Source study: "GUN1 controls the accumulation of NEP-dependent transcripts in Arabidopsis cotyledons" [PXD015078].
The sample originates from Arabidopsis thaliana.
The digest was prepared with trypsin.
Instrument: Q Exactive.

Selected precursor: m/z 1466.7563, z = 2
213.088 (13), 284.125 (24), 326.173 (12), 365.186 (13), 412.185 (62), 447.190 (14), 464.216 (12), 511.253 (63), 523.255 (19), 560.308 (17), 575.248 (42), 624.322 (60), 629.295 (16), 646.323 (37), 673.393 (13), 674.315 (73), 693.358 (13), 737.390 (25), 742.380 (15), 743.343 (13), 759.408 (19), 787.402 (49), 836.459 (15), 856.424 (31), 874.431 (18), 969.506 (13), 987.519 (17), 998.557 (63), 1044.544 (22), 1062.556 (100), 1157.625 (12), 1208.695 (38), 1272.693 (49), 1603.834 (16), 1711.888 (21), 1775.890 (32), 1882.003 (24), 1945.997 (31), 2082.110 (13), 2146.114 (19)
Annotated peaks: y3 at 365.186, y5 at 523.255, y7 at 737.390, y8 at 836.459, y10 at 1062.556, y12 at 1272.693, y15 at 1603.834, y17 at 1775.890, y19 at 1945.997, y21 at 2146.114, b4 at 447.190, b5 at 575.248, b6 at 674.315, b7 at 787.402, b8 at 874.431, b9 at 987.519, b10 at 1044.544, b11 at 1157.625, y6-64 at 560.308, y7-64 at 673.393, y10-64 at 998.557, y12-64 at 1208.695, y17-64 at 1711.888, y21-64 at 2082.110, b8-18 at 856.424, b9-18 at 969.506, a6 at 646.323, a7 at 759.408, internal PD at 213.088, internal PDA at 284.125, internal PEV at 326.173, internal PDAQ at 412.185, internal PDAQV at 511.253
Candidate sequences:
#1 YPDAQVISLGIGDTTEPIPEVITSAM(ox)AK	firm, 99%
Chemical formula: C129H210N30O45S
Calculated monoisotopic mass: 2931.4787 Da
Mass error: +6.6 ppm
Intensity explained: 87%
Bonds covered: 15 of 27
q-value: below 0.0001
From protein: LL-diaminopimelate aminotransferase, chloroplastic (DAP, Q93ZN9)
Location: 88-115
Protein's organism: Arabidopsis thaliana
Measured neutral mass: 2931.498 Da
Residues the ladder does not order: Y1-A4, G12-D13, T14-E16, P17-I18, P19-E20, I22-T23, S24-A25, M26-K28